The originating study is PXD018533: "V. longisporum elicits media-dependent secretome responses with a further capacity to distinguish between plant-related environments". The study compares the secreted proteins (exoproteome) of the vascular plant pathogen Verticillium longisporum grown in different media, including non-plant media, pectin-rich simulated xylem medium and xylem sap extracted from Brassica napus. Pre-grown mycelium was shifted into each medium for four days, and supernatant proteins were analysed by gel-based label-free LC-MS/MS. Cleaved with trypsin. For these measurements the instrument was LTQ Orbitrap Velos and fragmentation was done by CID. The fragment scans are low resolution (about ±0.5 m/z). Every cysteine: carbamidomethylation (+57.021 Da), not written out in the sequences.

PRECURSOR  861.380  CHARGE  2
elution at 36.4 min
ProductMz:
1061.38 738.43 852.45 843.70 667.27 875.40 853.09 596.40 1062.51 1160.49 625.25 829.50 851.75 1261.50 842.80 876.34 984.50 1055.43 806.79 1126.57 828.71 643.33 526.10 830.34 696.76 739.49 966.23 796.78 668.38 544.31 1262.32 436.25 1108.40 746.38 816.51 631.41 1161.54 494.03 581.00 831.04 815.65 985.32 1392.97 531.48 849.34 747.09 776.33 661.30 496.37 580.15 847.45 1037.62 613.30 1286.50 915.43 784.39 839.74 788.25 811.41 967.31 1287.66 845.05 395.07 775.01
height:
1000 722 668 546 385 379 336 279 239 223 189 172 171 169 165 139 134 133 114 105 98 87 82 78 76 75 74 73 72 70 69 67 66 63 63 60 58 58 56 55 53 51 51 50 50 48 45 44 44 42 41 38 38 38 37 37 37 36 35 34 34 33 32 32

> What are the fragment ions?
436.25 [y3+], 531.48 [y8++], 544.31 [b5-H2O+], 581.00 [y9++], 596.40 [y4+], 631.41 [y10++], 643.33 [b6-H2O+], 661.30 [b6+], 667.27 [y5+], 668.38 [y5+ isotope], 738.43 [y6+], 739.49 [y6+ isotope], 746.38 [y12++], 829.50 [b7-H2O+], 830.34 [b7-H2O+ isotope], 847.45 [b7+], 852.45 [precursor-H2O++], 875.40 [y7+], 876.34 [y7+ isotope], 984.50 [b8+], 985.32 [b8+ isotope], 1037.62 [b9-H2O+], 1055.43 [b9+], 1061.38 [y8+], 1062.51 [y8+ isotope], 1108.40 [b10-H2O+], 1126.57 [b10+], 1160.49 [y9+], 1161.54 [y9+ isotope], 1261.50 [y10+], 1262.32 [y10+ isotope], 1286.50 [b11+], 1287.66 [b11+ isotope]

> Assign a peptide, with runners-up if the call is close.
ETVMTVWHAACTCR, probability 0.99

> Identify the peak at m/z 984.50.
The ion b8+ accounts for m/z 984.50: the first 8 residues (ETVMTVWH), charge 1+.

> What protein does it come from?
Patulin synthase like protein (HYQ45_008904, A0A8I2ZLD1), residues 582 to 595; the same sequence is also encoded elsewhere (other genes: 4).

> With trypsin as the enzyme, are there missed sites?
Zero.